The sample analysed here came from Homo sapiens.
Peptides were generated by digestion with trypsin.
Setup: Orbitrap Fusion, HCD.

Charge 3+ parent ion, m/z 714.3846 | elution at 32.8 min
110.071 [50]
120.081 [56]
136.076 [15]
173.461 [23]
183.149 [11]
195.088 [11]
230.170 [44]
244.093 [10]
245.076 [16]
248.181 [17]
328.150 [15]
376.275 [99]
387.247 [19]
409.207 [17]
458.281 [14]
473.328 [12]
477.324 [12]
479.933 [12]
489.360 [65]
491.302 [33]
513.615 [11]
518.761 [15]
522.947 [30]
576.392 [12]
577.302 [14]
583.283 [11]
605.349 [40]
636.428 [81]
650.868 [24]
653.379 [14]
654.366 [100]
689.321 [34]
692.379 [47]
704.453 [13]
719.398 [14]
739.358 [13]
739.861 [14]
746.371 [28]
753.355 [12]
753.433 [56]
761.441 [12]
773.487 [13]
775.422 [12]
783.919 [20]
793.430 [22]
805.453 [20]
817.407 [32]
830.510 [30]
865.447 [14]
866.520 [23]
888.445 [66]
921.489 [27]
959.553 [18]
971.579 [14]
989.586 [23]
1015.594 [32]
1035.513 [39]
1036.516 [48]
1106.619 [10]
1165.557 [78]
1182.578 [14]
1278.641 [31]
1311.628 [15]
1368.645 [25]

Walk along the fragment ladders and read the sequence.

Precursor m/z 714.3846, charge 3+, neutral mass 2140.132 Da.

y ions, from the C-terminus, starting at water plus a proton (19.018):
y1 376.275: +357.257 = K(+229.16)
y2 489.360: +113.085 = L/I
y3 636.428: +147.068 = F
y4 773.487: +137.059 = H
y5 830.510: +57.023 = G
y6 959.553: +129.043 = E
y7 1106.619: +147.066 = F
Delta (MH+ - last y): 1034.52 = a stretch of undetermined residues

Starting from a proton (1.007), the b series reads from the N-terminus:
b(n) 746.371: +745.364 = a stretch of undetermined residues
b(n) 817.407: +71.036 = A
b(n) 888.445: +71.038 = A
b(n) 1035.513: +147.068 = F
b(n) 1182.578: +147.065 = F
b(n) 1311.628: +129.050 = E
b(n) 1368.645: +57.017 = G

Together the steps give [745.364]AAFFEGHFLK[TMT6plex], with each open stretch written as its mass. Mass does not tell L from I, so L stands for either.

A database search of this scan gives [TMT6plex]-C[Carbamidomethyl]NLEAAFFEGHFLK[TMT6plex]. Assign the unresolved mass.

745.364 = [TMT6plex]-C[Carbamidomethyl]NLE (calculated 745.363)
The peptide's calculated mass is 2140.118 Da.

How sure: 0.99
Matched peaks:
y1: 376.275
y3: 636.428
b8-NH3: 1165.557
b6: 888.445
y2: 489.360
imm. F: 120.081
imm. H: 110.071
b7+i: 1036.516
intact tag: 230.170
b7: 1035.513
b5: 817.407
y5: 830.510
b4: 746.371
b10: 1368.645
y4^2: 387.247
y6: 959.553
b9: 1311.628
b8: 1182.578
y4: 773.487
b11^2: 753.355
internal GH: 195.088
y7: 1106.619